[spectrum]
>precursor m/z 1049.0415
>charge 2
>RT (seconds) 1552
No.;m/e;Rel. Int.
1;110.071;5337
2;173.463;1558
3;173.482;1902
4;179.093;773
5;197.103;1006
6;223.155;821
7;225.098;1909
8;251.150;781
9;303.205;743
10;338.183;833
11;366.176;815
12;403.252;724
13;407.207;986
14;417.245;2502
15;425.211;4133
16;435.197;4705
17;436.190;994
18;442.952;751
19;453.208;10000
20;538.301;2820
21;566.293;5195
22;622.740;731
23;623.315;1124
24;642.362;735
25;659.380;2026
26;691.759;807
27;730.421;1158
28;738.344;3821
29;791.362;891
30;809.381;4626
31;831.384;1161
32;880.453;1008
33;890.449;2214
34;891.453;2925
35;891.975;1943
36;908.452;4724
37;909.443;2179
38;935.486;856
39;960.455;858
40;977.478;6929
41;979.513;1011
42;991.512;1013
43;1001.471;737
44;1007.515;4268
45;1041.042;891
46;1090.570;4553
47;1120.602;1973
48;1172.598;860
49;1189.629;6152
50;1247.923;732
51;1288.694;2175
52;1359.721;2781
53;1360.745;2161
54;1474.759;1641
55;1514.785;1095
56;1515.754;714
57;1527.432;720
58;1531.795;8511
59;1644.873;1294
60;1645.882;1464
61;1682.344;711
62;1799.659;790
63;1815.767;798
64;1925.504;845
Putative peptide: DLSHIGDAVVISC[Carbamidomethyl]AK[GG]NGVK, very high
Calculated monoisotopic mass: 2096.0684 Da
Matched intensity: 82%
Protein match: Proliferating cell nuclear antigen (Pcna, P17918)
Organism: Mus musculus
Stretches of unproven order: L2-S3, G17-K19
Ion assignments:
mz,ion
453.208,b4
1531.795,y14
977.478,y8
1189.629,y10
110.071,Imm-H
566.293,b5
908.452,b9
435.197,b4-H2O
809.381,b8
1090.570,y9
1007.515,b10
425.211,a4
738.344,b7
891.453,y16 2+
538.301,a5
1359.721,y12
417.245,y4
890.449,y7
1288.694,y11
659.380,y5
1120.602,b11
225.098,SH internal
1474.759,y13
1645.882,y15 isotope
1644.873,y15
730.421,y6
623.315,b6
1514.785,y14-NH3
991.512,y18 2+
979.513,a10
880.453,a9
197.103,SH-CO internal
791.362,b8-H2O
1172.598,y10-NH3
960.455,y8-NH3
338.183,LSH internal
223.155,HI-CO internal
251.150,HI internal
303.205,y3
642.362,y5-NH3

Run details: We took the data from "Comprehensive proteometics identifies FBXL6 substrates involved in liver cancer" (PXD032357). Sample organism: Mus musculus. The study asks how FBXL6 overexpression in hepatocytes drives hepatocellular carcinoma by profiling ubiquitinated proteins. Liver tissues were compared: normal liver, tumour-adjacent tissue and HCC tumours from Fbxl6 LSL;Alb-Cre and Alb-Cre mice, with two replicates per tissue group. Recorded for this sample: material: liver tissue; health: hepatocellular carcinoma. Cleaved with trypsin. Spectra were acquired by HCD fragmentation; the instrument was Orbitrap Fusion.